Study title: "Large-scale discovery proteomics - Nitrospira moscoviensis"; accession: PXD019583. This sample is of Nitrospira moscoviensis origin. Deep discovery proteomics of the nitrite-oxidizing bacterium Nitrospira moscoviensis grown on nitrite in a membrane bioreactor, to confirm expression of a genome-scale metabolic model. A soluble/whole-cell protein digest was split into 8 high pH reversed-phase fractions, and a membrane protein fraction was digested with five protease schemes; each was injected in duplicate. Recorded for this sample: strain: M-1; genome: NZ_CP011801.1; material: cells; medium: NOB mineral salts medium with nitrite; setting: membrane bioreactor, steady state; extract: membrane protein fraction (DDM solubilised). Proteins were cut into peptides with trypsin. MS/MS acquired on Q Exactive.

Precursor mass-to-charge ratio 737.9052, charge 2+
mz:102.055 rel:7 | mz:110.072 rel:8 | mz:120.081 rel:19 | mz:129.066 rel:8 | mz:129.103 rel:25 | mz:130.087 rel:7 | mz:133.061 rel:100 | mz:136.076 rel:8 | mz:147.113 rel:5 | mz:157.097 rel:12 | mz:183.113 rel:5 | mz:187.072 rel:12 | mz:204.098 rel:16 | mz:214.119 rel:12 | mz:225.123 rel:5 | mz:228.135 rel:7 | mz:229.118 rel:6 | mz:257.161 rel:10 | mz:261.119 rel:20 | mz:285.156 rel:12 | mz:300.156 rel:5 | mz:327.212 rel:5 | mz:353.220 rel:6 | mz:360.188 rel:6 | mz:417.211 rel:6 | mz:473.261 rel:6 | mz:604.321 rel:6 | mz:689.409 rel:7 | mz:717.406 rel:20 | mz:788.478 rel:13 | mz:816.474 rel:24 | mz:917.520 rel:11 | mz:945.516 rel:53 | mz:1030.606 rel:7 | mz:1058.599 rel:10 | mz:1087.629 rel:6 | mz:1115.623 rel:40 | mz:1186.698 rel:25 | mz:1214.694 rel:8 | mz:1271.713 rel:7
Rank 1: AVRNYLVELGVGAN - very high, 99%
Modified residues: none | Elemental formula: C65H107N19O20 | Theoretical neutral mass: 1473.7940 Da | Backbone bonds with an ion: 10 of 13 | From protein: Peptidoglycan-associated protein (pal, A0A0K2GHI3) | Location: 197-210 | Cleavage: one end was not made by the enzyme
Labelled peaks: [(102.06, "Imm-E"), (129.07, "int GA"), (129.10, "int GV-CO"), (133.06, "y1"), (136.08, "Imm-Y"), (157.10, "int GV"), (187.07, "y2-NH3"), (204.10, "y2"), (214.12, "int GVG"), (228.14, "int VGA"), (229.12, "int VE"), (261.12, "y3"), (285.16, "int GVGA"), (300.16, "int ELG"), (327.21, "b3"), (360.19, "y4"), (417.21, "y5"), (473.26, "b8++"), (604.32, "b5"), (689.41, "a6"), (717.41, "b6"), (788.48, "a7"), (816.47, "b7"), (917.52, "a8"), (945.52, "b8"), (1030.61, "a9"), (1058.60, "b9"), (1087.63, "a10"), (1115.62, "b10"), (1186.70, "a11"), (1214.69, "b11"), (1271.71, "b12")]